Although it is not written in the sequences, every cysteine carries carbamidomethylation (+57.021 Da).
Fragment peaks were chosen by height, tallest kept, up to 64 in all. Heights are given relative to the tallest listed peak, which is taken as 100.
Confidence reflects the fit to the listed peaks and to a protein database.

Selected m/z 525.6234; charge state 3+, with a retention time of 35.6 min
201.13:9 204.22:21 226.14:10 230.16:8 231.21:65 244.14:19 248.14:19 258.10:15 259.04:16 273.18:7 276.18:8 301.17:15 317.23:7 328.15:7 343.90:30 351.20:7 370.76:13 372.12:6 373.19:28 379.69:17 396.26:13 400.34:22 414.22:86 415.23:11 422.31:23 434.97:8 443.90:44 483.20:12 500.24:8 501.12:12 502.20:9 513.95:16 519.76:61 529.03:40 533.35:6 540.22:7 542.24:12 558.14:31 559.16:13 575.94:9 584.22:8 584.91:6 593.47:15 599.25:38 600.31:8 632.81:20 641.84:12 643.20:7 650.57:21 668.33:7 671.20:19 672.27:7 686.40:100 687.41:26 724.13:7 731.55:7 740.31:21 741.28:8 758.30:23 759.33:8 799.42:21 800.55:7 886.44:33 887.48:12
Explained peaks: 204.22 (y_2+), 317.23 (y_3+), 414.22 (y_4+), 542.24 (y_5+), 599.25 (y_6+), 343.90 (y_7++), 799.42 (y_8+), 400.34 (y_8++), 886.44 (y_9+), 443.90 (y_9++), 500.24 (y_10++), 529.03 (y_11++), 593.47 (y_12++), 650.57 (y_13++), 724.13 (y_14++), 483.20 (y_14+++), 276.18 (b_2+), 668.33 (y_7-H2O+), 258.10 (b_2-H2O+), 259.04 (b_2-NH3+), 372.12 (b_3-H2O+), 501.12 (b_4-H2O+), 558.14 (b_5-H2O+), 758.30 (b_7-H2O+), 379.69 (b_7-H2O++), 248.14 (a_2+), 686.40 (y_7+ or b_13++), 519.76 (precursor-H2O+++), 415.23 (y_4+ M+1), 600.31 (y_6+ M+1), 759.33 (b_7-H2O+ M+1), 800.55 (y_8+ M+1), 887.48 (y_9+ M+1)
Likeliest peptide: QFNEGLSLSGKPLGK, probability 0.99
Mods: none
Elemental formula: C70H115N19O22
Calculated monoisotopic mass: 1573.8464 Da
Protein: Bifunctional homocysteine S-methyltransferase/5,10-methylenetetrahydrofolate reductase (yitJ, O06745)
Location: 441-455

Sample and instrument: Sample: Bacillus subtilis subsp. subtilis NCIB 3610 = ATCC 6051 = DSM 10. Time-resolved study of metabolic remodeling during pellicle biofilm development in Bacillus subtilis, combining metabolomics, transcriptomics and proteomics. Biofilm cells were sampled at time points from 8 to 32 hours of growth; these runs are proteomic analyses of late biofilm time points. Experimental condition: strain: NCIB 3610; material: pellicle biofilm cells; time: 32 h. The protein sample was treated with trypsin for digestion. Dissociation method: HCD. Low-resolution MS/MS; allow 0.5 m/z on fragment masses.